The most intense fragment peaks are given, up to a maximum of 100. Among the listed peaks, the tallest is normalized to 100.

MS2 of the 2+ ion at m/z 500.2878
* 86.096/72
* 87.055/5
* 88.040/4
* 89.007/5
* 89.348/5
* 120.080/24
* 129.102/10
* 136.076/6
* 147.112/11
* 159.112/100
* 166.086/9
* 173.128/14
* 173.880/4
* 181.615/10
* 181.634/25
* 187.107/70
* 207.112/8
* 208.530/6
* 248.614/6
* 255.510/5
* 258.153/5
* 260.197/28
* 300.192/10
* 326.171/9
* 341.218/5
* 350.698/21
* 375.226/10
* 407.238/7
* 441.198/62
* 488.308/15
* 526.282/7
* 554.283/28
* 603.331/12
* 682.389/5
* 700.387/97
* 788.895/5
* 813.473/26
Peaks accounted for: 147.11 (y(1)+), 260.20 (y(2)+), 375.23 (y(3)+), 488.31 (y(4)+), 603.33 (y(5)+), 700.39 (y(6)+), 350.70 (y(6)++), 813.47 (y(7)+), 407.24 (y(7)++), 187.11 (b(2)+), 300.19 (b(3)+), 129.10 (y(1)-H2O+), 159.11 (a(2)+), 326.17 (int LPD), 441.20 (int PDLD), 554.28 (int PDLDI), 86.10 (immonium L/I), 88.04 (immonium D)
Best hit: SVLPDLDIK
Conf.: 99%
Modified residues: none | Molecular formula: C45H78N10O15 | Theoretical neutral mass: 998.5648 Da | Precursor mass error: -3.8 ppm | Bond coverage: 7 of 8 | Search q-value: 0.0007 | Precursor neutral mass: 998.561 Da | Peptide ends: one end was not made by the enzyme | Stretches of unproven order: S1-V2

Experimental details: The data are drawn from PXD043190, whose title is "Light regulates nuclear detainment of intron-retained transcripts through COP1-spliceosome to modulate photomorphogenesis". The sample derives from Arabidopsis thaliana. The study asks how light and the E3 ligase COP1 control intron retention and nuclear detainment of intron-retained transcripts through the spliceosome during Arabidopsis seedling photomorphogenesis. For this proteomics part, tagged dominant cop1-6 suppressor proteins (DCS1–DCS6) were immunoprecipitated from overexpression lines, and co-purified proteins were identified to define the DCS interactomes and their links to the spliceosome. Recorded for this sample: genotype: DCS2 overexpression (YFP tag); treatment: immunoprecipitation bait DCS2 (YFP tag). Proteins were proteolysed with trypsin. MS instrument: Orbitrap Fusion | fragmentation: HCD.